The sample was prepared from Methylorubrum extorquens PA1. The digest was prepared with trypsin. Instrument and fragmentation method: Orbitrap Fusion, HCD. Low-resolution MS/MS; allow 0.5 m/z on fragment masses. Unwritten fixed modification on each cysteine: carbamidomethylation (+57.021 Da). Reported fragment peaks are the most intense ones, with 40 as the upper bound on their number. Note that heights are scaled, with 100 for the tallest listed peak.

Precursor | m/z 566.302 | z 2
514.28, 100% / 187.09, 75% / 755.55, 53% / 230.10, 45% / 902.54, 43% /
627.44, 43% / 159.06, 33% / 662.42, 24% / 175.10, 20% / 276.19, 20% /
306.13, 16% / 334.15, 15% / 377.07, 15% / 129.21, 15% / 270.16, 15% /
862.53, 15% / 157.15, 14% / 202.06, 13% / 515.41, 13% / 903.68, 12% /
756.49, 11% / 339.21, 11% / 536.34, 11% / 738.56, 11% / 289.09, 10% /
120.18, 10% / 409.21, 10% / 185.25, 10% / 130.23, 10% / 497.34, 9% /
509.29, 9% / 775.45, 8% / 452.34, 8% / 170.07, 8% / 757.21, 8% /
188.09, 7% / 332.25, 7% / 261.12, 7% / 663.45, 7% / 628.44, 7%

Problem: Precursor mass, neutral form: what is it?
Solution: 1130.589 Da, obtained as 2 × (m/z − 1.00728).

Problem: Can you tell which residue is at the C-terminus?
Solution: R (arginine).

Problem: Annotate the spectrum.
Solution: 175.10 (y1); 514.28 (y4); 627.44 (y5); 755.55 (y6); 902.54 (y7); 230.10 (b1); 377.07 (b2); 157.15 (y1-H2O); 497.34 (y4-NH3); 202.06 (a1); 120.18 (imm. F); 159.06 (imm. W); 515.41 (y4 M+1); 628.44 (y5 M+1); 756.49 (y6 M+1); 903.68 (y7 M+1)

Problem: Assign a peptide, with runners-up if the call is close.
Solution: [Carbamyl]-WFQLPLER, 90%

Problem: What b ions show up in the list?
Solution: b1 and b2.